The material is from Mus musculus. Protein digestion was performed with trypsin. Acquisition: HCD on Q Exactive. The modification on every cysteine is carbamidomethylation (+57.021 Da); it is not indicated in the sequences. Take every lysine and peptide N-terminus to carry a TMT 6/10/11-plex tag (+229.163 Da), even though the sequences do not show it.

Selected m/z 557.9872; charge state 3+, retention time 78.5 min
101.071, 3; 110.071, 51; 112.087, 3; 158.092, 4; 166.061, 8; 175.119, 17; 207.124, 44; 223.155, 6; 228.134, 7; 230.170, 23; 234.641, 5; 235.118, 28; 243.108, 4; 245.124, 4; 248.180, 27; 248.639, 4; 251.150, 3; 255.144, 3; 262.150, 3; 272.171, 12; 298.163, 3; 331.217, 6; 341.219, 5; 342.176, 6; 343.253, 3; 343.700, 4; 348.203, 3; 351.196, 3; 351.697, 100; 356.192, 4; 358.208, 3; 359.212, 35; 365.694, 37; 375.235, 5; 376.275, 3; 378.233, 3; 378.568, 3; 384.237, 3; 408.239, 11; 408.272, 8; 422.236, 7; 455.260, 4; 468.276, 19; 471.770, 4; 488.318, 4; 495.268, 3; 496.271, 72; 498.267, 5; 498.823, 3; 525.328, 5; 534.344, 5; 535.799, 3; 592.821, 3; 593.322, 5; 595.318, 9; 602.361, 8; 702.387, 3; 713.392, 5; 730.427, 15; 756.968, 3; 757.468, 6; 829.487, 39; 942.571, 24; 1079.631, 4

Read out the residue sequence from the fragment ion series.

Precursor neutral mass is 1670.940 Da (m/z 557.9872, charge state 3+).

The y ions, taken from the C-terminus, build up from water plus a proton (19.018):
y1 175.119: +156.101 = R
y2 262.150: +87.031 = S
y3 375.235: +113.085 = L/I
y4 488.318: +113.083 = L/I
y5 602.361: +114.043 = N
y7 829.487: +227.126 = possibly A + R, or L/I + N, or Q + V
y8 942.571: +113.084 = L/I
y9 1079.631: +137.060 = H
Taking the last y ion from MH+ leaves 592.32 = a gap of unknown composition

b-ion ladder, read starting at the N-terminus, from a single proton (1.007):
b1 359.212: +358.205 = E with the terminal +229.16
b2 496.271: +137.059 = H
b3 593.322: +97.051 = P

Reading, N- to C-terminus: EHPHL[227.126]NLLSR (unresolved stretches are given as masses). Mass does not tell L from I, so L stands for either.

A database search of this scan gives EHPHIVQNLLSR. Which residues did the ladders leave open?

227.126 = VQ (calculated 227.127)
Calculated mass 1670.942 Da; observed 1670.940 Da.

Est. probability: 99%
Identified fragments: Q immonium (101.07) | H immonium (110.07) | R-NH3 immonium (112.09) | y1-NH3 (158.09) | y1 (175.12) | int(HP-CO) (207.12) | int(HI-CO) (223.16) | int(VQ) (228.13) | cleaved tag (230.17) | int(HP) (235.12) | int(QN) (243.11) | y2-NH3 (245.12) | b2(2+) (248.64) | int(HI) (251.15) | y2 (262.15) | a1 (331.22) | int(IVQ) (341.22) | int(VQN) (342.18) | int(PHI) (348.20) | int(QNL) (356.19) | y3-NH3 (358.21) | b1 (359.21) | b4(2+) (365.69) | y3 (375.24) | b5(2+) (422.24) | int(IVQN) (455.26) | a2 (468.28) | b6(2+) (471.77) | y4 (488.32) | b2 (496.27) | b7(2+) (535.80) | b8(2+) (592.82) | b3 (593.32) | y5 (602.36) | y6-NH3 (713.39) | y7 (829.49) | y8 (942.57) | y9 (1079.63)